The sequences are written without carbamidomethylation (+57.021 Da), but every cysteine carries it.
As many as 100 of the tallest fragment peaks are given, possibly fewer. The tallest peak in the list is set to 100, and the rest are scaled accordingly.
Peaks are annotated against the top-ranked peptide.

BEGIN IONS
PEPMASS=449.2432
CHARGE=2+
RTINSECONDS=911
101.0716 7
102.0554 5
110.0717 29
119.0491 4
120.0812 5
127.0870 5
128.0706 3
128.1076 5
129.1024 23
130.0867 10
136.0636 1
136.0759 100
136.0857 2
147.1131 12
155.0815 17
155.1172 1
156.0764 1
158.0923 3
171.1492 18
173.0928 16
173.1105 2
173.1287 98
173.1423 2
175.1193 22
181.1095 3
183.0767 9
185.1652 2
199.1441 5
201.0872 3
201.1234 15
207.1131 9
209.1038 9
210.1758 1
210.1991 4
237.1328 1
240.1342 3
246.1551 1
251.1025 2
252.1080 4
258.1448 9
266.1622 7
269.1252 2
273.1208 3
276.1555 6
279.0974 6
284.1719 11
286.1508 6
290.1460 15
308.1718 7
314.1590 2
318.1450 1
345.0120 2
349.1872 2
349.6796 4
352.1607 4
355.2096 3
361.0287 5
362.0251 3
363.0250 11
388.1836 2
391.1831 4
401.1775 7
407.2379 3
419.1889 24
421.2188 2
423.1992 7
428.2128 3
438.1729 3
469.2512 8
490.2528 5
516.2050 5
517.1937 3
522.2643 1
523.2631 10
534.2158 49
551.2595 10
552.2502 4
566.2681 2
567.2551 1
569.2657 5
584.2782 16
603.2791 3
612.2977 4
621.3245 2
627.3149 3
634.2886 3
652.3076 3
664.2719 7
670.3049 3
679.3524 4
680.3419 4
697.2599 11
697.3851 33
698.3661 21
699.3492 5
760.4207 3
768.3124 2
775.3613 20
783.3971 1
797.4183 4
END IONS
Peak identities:
173.1287 → a2
110.0717 → immonium H
129.1024 → y1-H2O
584.2782 → y5
201.1234 → b2
147.1131 → y1
284.1719 → y2
130.0867 → y1-NH3
469.2512 → y4
266.1622 → y2-H2O
679.3524 → y6-H2O
680.3419 → y6-NH3
355.2096 → y3
438.1729 → int. DNAH
349.1872 → y6++
566.2681 → y5-H2O
567.2551 → y5-NH3
Likeliest peptide: TVIDNAHK, 99%
Molecular formula: C38H64N12O13
Matched intensity: 28%
Bond coverage: 6 of 7
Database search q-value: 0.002
Organism: Clostridioides difficile

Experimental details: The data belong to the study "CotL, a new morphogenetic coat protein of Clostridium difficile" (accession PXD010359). The sample was prepared from Clostridioides difficile 630. The sample: strain: 630; material: spores; extract: total spore proteins, urea 8 M. The enzyme used for digestion was trypsin. Instrument: Q Exactive HF (fragmentation by HCD).